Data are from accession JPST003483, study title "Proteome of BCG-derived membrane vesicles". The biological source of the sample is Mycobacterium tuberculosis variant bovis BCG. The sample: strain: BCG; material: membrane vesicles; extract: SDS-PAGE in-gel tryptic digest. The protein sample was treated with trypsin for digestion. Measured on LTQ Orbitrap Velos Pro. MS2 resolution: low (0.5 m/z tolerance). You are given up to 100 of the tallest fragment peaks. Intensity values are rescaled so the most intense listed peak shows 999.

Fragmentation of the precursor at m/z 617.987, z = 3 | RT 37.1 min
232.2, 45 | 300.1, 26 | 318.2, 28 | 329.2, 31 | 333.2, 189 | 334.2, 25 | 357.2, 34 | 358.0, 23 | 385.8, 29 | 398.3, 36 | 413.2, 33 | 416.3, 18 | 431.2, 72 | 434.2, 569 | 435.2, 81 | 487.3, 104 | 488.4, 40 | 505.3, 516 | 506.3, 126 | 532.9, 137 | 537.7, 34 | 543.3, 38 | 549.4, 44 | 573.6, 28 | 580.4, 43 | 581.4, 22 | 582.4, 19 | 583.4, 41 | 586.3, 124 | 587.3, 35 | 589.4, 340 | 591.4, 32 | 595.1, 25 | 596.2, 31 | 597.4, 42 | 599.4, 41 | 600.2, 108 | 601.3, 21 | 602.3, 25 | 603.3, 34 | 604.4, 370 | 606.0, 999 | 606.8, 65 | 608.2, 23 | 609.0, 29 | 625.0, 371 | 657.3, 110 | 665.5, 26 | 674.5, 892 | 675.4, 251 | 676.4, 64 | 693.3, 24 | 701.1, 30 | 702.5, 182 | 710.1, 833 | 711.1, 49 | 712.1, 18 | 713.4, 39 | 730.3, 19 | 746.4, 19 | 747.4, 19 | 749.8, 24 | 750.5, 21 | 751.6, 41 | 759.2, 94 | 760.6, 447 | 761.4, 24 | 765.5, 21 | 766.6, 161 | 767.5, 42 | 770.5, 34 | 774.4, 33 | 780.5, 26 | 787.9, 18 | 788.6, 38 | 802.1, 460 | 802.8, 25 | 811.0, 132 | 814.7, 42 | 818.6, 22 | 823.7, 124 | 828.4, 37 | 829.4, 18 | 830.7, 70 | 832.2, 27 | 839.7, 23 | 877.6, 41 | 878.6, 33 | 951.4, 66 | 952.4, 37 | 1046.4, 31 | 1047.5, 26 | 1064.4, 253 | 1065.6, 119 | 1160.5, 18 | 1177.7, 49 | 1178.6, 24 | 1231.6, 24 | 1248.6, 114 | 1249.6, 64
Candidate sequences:
1) TSELGNYDALLAVATTGR, secure, 99%
Molecular formula: C79H130N22O29 | Monoisotopic mass: 1850.9374 Da | Share of listed intensity explained: 69% | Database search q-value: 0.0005 | Protein: UPF0603 protein Rv2345 (Rv2345, P9WFJ5) | Protein positions: 89-106
Fragment ions: 674.5: b13^2+ | 710.1: b14^2+ | 434.2: y4 | 505.3: y5 | 802.1: b16-H2O^2+ | 760.6: b15^2+ | 625.0: b12^2+ | 604.4: y6 | 589.4: b11^2+ | 1064.4: b10 | 675.4: y7 | 333.2: y3 | 702.5: y14-H2O^2+ | 532.9: b10^2+ | 811.0: b16^2+ | 506.3: y5 M+1 | 823.7: y16-H2O^2+ | 586.3: y6-H2O | 1065.6: b10 M+1 | 1248.6: b12 | 657.3: y7-H2O | 435.2: y4 M+1 | 431.2: b4 | 951.4: b9 | 1249.6: b12 M+1 | 676.4: y7 M+1 | 1177.7: b11 | 232.2: y2 | 788.6: y8 | 952.4: b9 M+1 | 770.5: y8-H2O | 413.2: b4-H2O | 318.2: b3 | 300.1: b3-H2O | 602.3: b6 | 1178.6: b11 M+1 | 765.5: b7